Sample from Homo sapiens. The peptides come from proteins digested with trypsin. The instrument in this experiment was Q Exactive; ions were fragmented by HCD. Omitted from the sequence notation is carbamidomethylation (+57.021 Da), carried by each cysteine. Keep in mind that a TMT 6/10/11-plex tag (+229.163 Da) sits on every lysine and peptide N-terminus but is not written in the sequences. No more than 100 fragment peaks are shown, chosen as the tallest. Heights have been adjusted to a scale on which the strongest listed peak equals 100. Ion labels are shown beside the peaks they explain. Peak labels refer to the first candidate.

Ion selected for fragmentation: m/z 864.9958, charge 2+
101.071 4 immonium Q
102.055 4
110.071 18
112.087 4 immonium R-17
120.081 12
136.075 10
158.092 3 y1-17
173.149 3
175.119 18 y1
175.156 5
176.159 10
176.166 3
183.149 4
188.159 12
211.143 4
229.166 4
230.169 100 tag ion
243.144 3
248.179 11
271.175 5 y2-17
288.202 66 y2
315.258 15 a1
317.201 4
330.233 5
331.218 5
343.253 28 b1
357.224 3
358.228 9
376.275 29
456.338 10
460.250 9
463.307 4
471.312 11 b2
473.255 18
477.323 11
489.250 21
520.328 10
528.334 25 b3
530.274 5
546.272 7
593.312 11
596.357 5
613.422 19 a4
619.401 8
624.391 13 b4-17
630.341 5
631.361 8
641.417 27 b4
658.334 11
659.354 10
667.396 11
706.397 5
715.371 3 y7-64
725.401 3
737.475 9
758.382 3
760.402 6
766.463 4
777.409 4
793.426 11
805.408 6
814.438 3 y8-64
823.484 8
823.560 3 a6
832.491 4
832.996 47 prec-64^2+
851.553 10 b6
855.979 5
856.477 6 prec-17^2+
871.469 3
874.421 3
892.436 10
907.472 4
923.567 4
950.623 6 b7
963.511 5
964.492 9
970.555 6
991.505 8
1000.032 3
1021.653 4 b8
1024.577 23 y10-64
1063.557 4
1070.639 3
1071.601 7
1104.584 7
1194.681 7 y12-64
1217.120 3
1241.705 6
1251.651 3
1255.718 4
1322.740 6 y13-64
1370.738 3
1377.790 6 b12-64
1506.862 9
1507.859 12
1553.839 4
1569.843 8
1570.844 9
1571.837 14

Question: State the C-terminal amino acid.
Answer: Residue: arginine (R).

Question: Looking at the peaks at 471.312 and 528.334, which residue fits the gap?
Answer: For a gap of 57.022, the match is glycine (G), with residue mass 57.021.

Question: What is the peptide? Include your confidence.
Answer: LQGLPIVAGTM[+15.9949]DIR
Confidence: confident
Other contenders: none in contention
Likely co-fragmented peptide: QDGQFSVLFTK (2+, m/z 864.49): y1 376.28, b2 473.26, y2 477.32, b3 530.27, b4 658.33, y4 737.48, b6 892.44, b7 991.51, y7 1070.64, b8 1104.58, b9 1251.65, y9 1255.72